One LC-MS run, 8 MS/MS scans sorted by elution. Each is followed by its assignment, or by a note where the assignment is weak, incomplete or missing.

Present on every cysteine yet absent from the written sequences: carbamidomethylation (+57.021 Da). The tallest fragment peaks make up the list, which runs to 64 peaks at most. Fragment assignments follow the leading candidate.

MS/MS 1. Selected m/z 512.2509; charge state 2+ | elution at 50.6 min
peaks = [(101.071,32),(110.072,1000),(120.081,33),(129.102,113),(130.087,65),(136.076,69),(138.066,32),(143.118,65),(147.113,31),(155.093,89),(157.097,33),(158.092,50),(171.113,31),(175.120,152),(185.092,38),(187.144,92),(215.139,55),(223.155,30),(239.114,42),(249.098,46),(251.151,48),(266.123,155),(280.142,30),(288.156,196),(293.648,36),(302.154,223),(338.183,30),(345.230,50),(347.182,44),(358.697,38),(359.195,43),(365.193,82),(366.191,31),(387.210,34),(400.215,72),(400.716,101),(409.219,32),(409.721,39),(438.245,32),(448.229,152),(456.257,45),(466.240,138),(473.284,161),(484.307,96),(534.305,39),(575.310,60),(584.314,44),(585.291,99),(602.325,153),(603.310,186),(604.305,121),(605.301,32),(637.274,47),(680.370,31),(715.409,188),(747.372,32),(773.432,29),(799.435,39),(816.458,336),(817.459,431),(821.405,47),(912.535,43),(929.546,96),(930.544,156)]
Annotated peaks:
129.102 → y(1)-H2O
130.087 → y(1)-NH3
821.405 → y(7)
637.274 → y(5)
185.092 → b(2)-H2O
147.113 → y(1)
Sequences that fit:
1. TTAICCLGK (confidence 0.50)
2. something else (confidence 0.50)

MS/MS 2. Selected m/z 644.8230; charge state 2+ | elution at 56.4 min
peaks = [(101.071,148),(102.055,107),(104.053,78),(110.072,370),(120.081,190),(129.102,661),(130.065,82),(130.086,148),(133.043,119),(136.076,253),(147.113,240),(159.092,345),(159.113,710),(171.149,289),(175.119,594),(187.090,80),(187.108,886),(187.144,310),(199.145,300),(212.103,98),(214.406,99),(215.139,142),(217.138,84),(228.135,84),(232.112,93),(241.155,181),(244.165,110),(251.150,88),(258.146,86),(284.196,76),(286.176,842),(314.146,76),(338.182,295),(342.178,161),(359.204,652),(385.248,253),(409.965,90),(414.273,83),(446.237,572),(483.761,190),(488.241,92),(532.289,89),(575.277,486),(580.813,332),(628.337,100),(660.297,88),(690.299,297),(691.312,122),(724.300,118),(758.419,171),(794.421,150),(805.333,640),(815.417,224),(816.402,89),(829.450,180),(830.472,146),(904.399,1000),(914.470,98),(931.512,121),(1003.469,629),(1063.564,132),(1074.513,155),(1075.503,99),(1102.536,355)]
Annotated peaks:
904.399 → y(8)
187.108 → b(2)
286.176 → b(3)
159.113 → a(2)
359.204 → y(3)
805.333 → y(7)
1003.469 → y(9)
175.119 → y(1)
575.277 → y(5)
1102.536 → y(10)
199.145 → int. VV
690.299 → y(6)
171.149 → int. VV-CO
385.248 → b(4)
342.178 → y(3)-NH3
488.241 → y(4)
Sequences that fit:
1. SVVVVDDST[+27.9949]PSR (confidence 0.75)
2. SVVVVDDS[+27.9949]TPSR (confidence 0.15)
Positional isomers that this scan does not fully resolve.

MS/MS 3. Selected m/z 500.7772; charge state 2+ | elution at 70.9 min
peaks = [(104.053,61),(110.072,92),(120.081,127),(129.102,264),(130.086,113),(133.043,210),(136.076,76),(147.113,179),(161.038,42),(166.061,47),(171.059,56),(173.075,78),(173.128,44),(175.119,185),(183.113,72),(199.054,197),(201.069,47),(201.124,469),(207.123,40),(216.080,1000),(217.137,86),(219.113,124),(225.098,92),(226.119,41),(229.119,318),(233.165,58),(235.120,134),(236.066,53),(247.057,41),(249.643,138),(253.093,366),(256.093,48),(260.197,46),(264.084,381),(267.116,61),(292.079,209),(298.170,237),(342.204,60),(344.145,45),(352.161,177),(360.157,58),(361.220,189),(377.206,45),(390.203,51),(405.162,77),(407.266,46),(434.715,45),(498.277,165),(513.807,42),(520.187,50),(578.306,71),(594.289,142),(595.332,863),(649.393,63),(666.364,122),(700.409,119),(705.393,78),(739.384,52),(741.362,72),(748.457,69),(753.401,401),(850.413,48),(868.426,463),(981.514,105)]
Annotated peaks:
253.093 → b(2)
129.102 → y(1)-H2O
147.113 → y(1)
352.161 → b(3)
594.289 → b(5)
120.081 → Imm-F
130.086 → y(1)-NH3
225.098 → a(2)
110.072 → Imm-H
741.362 → b(6)
748.457 → y(6)
649.393 → y(5)
260.197 → y(2)
407.266 → y(3)
Sequences that fit:
1. DHVIEFIK (confidence 0.98)

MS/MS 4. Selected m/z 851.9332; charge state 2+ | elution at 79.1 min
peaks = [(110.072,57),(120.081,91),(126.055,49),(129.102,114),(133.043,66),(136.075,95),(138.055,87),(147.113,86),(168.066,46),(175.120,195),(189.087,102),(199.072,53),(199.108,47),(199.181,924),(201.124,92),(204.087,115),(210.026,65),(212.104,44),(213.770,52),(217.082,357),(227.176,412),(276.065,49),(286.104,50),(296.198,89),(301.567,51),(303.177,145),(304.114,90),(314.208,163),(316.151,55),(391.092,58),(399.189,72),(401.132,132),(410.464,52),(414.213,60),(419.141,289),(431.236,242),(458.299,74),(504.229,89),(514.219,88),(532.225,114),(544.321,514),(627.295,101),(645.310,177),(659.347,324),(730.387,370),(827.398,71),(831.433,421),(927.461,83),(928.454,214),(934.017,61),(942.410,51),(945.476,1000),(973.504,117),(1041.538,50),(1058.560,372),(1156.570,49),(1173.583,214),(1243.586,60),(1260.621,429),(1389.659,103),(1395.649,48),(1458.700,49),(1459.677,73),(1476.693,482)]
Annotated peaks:
945.476 → y(8)
199.181 → a(2)
544.321 → y(4)
1476.693 → y(13)
1260.621 → y(11)
831.433 → y(7)
227.176 → b(2)
1058.560 → y(9)
730.387 → y(6)
217.082 → int. SE
659.347 → y(5)
419.141 → int. SESD
431.236 → y(3)
928.454 → y(8)-NH3
1173.583 → y(10)
645.310 → b(6)
314.208 → b(3)
303.177 → y(2)
1389.659 → y(12)
189.087 → int. SE-CO
627.295 → b(6)-H2O
201.124 → int. IS
304.114 → int. SES
296.198 → b(3)-H2O
927.461 → y(8)-H2O
1459.677 → y(13)-NH3
1243.586 → y(11)-NH3
414.213 → y(3)-NH3
316.151 → int. SDI
199.072 → int. SE-H2O
286.104 → int. SES-H2O
1041.538 → y(9)-NH3
1156.570 → y(10)-NH3
Sequences that fit:
1. LISESDINTADIQNR[+14.0157] (confidence 0.35)
2. something else (confidence 0.65)

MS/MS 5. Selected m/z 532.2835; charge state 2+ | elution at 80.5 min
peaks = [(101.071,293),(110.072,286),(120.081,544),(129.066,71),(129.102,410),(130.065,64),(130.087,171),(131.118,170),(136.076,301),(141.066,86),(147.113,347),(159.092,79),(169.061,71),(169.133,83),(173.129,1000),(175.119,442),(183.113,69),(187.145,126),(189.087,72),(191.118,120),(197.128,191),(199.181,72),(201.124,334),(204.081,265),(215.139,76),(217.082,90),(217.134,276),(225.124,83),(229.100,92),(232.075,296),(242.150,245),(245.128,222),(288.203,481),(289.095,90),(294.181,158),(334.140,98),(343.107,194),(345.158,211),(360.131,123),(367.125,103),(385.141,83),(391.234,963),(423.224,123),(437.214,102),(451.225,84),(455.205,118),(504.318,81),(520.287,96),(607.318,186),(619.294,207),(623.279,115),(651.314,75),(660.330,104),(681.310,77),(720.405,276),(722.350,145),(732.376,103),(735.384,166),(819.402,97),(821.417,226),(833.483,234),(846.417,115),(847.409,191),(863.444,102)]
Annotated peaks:
120.081 → Imm-F
175.119 → y(1)
101.071 → Imm-Q
242.150 → b(2)
821.417 → y(7)
722.350 → y(6)
623.279 → y(5)
437.214 → y(3)
225.124 → b(2)-NH3
Sequences that fit:
1. LQVVADFDR isolated at M+1 (confidence 0.80)
2. something else (confidence 0.20)

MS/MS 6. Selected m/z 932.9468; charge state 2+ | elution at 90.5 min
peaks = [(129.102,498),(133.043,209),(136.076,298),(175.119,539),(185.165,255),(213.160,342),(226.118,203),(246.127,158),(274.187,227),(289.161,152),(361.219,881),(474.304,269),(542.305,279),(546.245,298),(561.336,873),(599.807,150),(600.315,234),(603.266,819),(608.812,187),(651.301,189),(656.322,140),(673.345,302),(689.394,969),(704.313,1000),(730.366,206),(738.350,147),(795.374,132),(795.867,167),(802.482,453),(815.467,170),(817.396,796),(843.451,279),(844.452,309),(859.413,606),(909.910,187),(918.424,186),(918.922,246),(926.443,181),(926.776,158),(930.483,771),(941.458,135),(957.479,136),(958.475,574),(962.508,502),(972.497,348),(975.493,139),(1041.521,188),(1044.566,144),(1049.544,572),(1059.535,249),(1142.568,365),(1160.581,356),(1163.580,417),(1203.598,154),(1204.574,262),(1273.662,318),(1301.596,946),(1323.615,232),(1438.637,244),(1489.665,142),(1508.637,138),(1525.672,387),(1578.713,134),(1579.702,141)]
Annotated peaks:
1301.596 → y(10)
175.119 → y(1)
213.160 → b(2)
136.076 → Imm-Y
185.165 → a(2)
133.043 → Imm-C(cam)
651.301 → y(10)++
289.161 → y(2)
1489.665 → y(12)
957.479 → y(7)
Sequences that fit:
1. VLYSTPSCYTYQLNR (confidence 0.85)
2. something else (confidence 0.15)

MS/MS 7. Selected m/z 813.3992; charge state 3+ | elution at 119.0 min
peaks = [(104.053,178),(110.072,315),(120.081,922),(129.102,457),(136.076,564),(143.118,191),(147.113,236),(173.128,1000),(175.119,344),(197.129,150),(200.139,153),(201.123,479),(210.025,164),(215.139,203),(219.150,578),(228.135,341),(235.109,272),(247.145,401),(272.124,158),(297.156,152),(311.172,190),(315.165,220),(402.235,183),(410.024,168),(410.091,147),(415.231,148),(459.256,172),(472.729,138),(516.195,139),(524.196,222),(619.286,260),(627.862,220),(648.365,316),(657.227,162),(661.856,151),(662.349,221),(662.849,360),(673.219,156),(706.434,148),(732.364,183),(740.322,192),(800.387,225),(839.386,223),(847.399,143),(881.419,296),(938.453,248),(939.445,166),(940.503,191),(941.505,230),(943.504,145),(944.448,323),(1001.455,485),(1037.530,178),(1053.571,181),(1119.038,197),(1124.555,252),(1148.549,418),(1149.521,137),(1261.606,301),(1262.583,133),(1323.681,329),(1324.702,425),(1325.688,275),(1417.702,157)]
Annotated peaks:
173.128 → a(2)
120.081 → Imm-F
201.123 → b(2)
175.119 → y(1)
110.072 → Imm-H
1261.606 → y(11)
1124.555 → y(10)
938.453 → y(8)
839.386 → y(7)
1119.038 → y(20)++
740.322 → y(6)
1037.530 → y(9)
1417.702 → y(13)
Sequences that fit:
1. TVN[+0.9840]SLEEFVGVHSVVVNCSGFR isolated at M+1 (confidence 0.80)
2. TVNSLEEFVGVHSVVVNCSGFR isolated at M+2 (confidence 0.10)
Deamidation and a 13C precursor both add about 1 Da.

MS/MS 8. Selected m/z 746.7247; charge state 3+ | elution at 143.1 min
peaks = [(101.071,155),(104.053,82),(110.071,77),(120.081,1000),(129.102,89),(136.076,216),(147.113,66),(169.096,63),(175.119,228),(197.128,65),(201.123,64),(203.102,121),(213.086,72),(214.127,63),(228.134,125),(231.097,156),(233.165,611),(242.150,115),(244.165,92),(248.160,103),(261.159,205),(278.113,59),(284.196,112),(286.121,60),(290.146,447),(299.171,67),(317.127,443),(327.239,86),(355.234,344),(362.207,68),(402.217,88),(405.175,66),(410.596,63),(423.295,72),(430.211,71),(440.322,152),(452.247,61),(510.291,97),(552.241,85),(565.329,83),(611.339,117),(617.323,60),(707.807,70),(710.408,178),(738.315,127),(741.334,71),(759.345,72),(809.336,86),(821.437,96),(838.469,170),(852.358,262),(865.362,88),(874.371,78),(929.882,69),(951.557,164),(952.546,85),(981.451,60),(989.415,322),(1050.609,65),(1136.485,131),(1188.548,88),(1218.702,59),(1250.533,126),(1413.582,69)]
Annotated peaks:
120.081 → Imm-F
317.127 → b(3)
136.076 → Imm-Y
710.408 → y(6)
838.469 → y(7)
951.557 → y(8)
101.071 → Imm-Q
611.339 → y(5)
284.196 → int. AVL
248.160 → y(2)
510.291 → y(4)
821.437 → y(7)-NH3
129.102 → y(1)-H2O
402.217 → a(4)
1188.548 → b(12)
104.053 → Imm-M
430.211 → b(4)
299.171 → int. GQI
147.113 → y(1)
1050.609 → y(9)
286.121 → int. PMG
1218.702 → y(11)
Sequences that fit:
1. MGQIPMGFTGPAVLQVTYVTK (confidence 0.99)

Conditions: Source species: Dreissena rostriformis bugensis. Sample conditions: material: digestive gland. Peptides were generated by digestion with trypsin. MS used: Q Exactive HF-X.